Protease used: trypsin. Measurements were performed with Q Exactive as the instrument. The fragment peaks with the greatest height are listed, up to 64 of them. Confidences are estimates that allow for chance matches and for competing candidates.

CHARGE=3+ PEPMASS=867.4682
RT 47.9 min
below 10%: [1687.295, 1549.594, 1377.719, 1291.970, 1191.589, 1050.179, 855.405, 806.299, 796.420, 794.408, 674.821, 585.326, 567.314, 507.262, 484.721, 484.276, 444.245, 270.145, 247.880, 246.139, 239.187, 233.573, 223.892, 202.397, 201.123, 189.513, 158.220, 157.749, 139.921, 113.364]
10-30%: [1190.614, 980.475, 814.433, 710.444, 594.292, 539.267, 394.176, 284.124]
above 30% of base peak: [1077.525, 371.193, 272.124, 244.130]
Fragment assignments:
  201.123 int LS
  244.130 a2
  272.124 b2
  284.124 int PGE
  371.193 b3
  394.176 y3
  444.245 int LTQT
  484.276 b4
  507.262 y4
  539.267 y10^2
  567.314 b5-H2O
  585.326 b5
  594.292 y5
  794.408 y7
  796.420 b7-H2O
  814.433 b7
  980.475 y9
  1077.525 y10
  1190.614 y11
Proposed sequence: [+57.0215]-DVVLTQTPLSLSVIPGETVSISC[+57.0215]K (confidence 65%) / D[+57.0215]VVLTQTPLSLSVIPGETVSISC[+57.0215]K (confidence 5%)
Positional isomers that this scan does not fully resolve.
Measured neutral mass: 2599.383 Da